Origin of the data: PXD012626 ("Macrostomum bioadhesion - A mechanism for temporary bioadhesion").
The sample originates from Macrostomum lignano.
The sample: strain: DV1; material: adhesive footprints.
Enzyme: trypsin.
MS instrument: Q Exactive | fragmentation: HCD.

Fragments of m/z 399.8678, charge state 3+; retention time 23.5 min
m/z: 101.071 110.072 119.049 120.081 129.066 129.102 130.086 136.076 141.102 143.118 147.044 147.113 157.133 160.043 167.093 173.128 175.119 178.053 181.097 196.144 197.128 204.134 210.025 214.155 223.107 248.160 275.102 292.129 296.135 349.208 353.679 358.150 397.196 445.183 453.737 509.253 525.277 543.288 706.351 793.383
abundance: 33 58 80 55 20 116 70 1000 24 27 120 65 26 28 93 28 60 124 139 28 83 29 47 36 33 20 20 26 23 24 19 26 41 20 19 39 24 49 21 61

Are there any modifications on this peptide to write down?
Yes. The peptide carries the following: carbamidomethylation on H6.

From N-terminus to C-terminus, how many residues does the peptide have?
Number of residues: 9.

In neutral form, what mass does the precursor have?
Neutral mass: 1196.582 Da; formula: (m/z − 1.00728) × 3.

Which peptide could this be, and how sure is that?
YQLSYH(cam)TTK
Estimated probability: 90%

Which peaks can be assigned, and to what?
101.071 [Q immonium] | 110.072 [H immonium] | 129.102 [y1-H2O] | 130.086 [y1-NH3] | 136.076 [Y immonium] | 147.113 [y1] | 248.160 [y2] | 275.102 [b2-NH3] | 292.129 [b2] | 296.135 [internal H(cam)T] | 349.208 [y3] | 353.679 [y5++] | 358.150 [internal YH(cam)] | 397.196 [y6++] | 445.183 [internal SYH(cam)] | 453.737 [y7++] | 509.253 [y8-NH3++] | 525.277 [y4-H2O] | 543.288 [y4] | 706.351 [y5] | 793.383 [y6]